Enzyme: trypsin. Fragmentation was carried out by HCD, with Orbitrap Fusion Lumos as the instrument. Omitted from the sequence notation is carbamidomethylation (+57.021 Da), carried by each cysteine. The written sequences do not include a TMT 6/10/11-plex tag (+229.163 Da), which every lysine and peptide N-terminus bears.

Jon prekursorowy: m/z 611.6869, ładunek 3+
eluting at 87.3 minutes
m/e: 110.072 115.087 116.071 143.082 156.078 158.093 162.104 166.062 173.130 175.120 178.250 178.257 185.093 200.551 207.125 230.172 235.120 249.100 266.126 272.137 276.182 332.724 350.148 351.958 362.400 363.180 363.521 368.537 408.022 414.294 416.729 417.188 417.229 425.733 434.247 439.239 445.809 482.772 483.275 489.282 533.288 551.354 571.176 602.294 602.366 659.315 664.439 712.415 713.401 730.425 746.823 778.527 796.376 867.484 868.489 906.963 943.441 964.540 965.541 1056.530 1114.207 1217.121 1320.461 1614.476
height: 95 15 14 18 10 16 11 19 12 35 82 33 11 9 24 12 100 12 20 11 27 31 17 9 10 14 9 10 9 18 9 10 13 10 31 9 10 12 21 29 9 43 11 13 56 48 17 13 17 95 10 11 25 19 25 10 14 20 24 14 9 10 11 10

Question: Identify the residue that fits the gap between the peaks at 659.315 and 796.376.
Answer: The two peaks differ by 137.061; this matches histidine (H), residue mass 137.059.

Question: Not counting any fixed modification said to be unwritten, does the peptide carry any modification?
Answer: Modifications to report: none.

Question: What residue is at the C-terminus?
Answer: Arginine, i.e. R.

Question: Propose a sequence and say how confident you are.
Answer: LAHLLLFHGGSGPER (confidence 99%)

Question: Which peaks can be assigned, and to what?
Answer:
  175.120 y1
  602.294 y6
  659.315 y7
  796.376 y8
  943.441 y9
  1056.530 y10
  414.294 b2
  551.354 b3
  276.182 b3 2+
  664.439 b4
  332.724 b4 2+
  445.809 b6 2+
  158.093 y1-NH3
  110.072 imm. H
  230.172 intact tag

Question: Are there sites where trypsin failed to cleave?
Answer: No missed cleavages.

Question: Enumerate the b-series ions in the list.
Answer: b2, b3, b4 and b6.

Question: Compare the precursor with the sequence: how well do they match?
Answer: The expected m/z is 611.6826, making the error +7.0 ppm.